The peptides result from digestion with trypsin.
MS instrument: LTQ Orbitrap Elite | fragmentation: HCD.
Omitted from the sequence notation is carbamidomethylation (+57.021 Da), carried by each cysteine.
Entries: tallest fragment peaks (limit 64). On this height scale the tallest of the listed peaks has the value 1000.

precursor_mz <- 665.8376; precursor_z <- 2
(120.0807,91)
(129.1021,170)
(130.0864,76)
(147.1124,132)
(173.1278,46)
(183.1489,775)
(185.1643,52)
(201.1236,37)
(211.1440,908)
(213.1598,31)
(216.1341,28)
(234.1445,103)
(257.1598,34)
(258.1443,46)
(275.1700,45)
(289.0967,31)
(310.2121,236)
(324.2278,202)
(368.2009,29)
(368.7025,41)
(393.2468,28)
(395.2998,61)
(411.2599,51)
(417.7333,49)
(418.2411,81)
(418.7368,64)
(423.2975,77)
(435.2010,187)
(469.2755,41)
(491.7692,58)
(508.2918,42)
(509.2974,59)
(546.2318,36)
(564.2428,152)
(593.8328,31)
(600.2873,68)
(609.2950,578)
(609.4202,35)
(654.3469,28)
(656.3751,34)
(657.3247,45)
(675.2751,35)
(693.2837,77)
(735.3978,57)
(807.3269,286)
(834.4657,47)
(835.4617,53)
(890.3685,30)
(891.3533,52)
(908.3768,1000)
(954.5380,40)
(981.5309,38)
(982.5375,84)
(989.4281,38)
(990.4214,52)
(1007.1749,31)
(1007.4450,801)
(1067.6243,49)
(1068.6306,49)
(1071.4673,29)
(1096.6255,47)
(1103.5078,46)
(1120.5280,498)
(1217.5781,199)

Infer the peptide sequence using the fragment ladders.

Precursor record: m/z 665.8376 | charge 2+ | neutral mass 1329.661 Da.

y series read C-terminus first; origin at water plus a proton (19.018):
y1 147.1124: +128.0946 = K
y2 275.1700: +128.0576 = Q
y3 435.2010: +160.0310 = C(+57.02)
y4 564.2428: +129.0418 = E
y5 693.2837: +129.0409 = E
y6 807.3269: +114.0432 = N
y7 908.3768: +101.0499 = T
y8 1007.4450: +99.0682 = V
y9 1120.5280: +113.0830 = L/I
y10 1217.5781: +97.0501 = P
From the end of the y ladder to the whole peptide (MH+): 113.09 = L/I

b series | from N-terminus | start H+ (1.007):
b2 211.1440: +210.1367 = a gap that may be L/I + P (this step gives no order)
b3 324.2278: +113.0838 = L/I
b4 423.2975: +99.0697 = V

The match is the peptide IPLVTNEECQK. Its calculated mass is 1329.660 Da. These steps cannot tell L from I.

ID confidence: 99%
Fragment annotation:
129.1021	y1-H2O
130.0864	y1-NH3
147.1124	y1
173.1278	internal-VT-CO
183.1489	a2
185.1643	internal-LV-CO
201.1236	internal-VT
211.1440	b2
213.1598	internal-LV
257.1598	y2-H2O
258.1443	y2-NH3
275.1700	y2
289.0967	internal-CQ
310.2121	internal-PLV
324.2278	b3
395.2998	a4
411.2599	internal-PLVT
423.2975	b4
435.2010	y3
546.2318	y4-H2O
564.2428	y4
600.2873	y10-H2O²⁺
609.2950	y10²⁺
654.3469	internal-PLVTNE
657.3247	parent-NH3²⁺
675.2751	y5-H2O
693.2837	y5
807.3269	y6
890.3685	y7-H2O
891.3533	y7-NH3
908.3768	y7
989.4281	y8-H2O
990.4214	y8-NH3
1007.4450	y8
1103.5078	y9-NH3
1120.5280	y9
1217.5781	y10